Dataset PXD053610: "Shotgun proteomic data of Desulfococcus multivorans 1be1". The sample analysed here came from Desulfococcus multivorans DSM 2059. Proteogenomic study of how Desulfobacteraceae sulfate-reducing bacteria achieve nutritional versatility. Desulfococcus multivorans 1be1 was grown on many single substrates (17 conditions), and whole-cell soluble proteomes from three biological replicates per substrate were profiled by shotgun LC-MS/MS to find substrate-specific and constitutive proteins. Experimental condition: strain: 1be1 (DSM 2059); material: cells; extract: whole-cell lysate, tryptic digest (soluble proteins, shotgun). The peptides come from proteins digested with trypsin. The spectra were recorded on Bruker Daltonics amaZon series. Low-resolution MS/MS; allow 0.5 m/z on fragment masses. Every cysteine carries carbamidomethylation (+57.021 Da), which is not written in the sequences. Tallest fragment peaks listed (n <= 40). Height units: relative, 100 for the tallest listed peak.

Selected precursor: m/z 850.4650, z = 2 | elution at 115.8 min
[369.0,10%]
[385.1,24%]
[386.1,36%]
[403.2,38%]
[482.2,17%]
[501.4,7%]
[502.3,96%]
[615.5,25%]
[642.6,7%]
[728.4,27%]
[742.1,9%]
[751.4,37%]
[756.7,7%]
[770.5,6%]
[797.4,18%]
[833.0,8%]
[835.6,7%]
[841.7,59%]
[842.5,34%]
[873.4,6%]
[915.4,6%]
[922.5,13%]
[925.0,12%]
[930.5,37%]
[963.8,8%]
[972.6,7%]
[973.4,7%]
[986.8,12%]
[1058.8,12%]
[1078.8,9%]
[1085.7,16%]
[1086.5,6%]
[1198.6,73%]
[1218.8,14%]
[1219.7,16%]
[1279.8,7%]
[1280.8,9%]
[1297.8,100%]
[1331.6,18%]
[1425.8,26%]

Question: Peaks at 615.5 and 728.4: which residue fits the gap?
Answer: A residue mass of 113.1, that of leucine or isoleucine (L/I), matches the observed gap of 112.9.

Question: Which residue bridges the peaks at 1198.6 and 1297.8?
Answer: Between the peaks lies a gap of 99.2, matching valine (V), for which the residue mass is 99.1.

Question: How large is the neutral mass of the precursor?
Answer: M = (m/z − 1.00728) × 2 = 1698.915 Da.

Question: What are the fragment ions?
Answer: y3 +QQK = 403.2, y4 +V = 502.3, y5 +I = 615.5, y6 +L = 728.4, y8 +SD = 930.5, y9 +Q = 1058.8, y10 +C = 1218.8, y11 +L = 1331.6, y13++ +GI = 751.4, b4 = 369.0, b5 +L = 482.2, b7 +CQ = 770.5, b9 +SD = 972.6, b10 +L = 1085.7, b11 +I = 1198.6, b12 +V = 1297.8, b13 +Q = 1425.8, y3-H2O = 385.1, y3-NH3 = 386.1, b12-H2O = 1279.8, b12-NH3 = 1280.8, precursor-H2O++ = 841.7

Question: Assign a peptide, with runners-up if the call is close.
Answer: VVGILCQSDLIVQQK
Posterior probability: 99%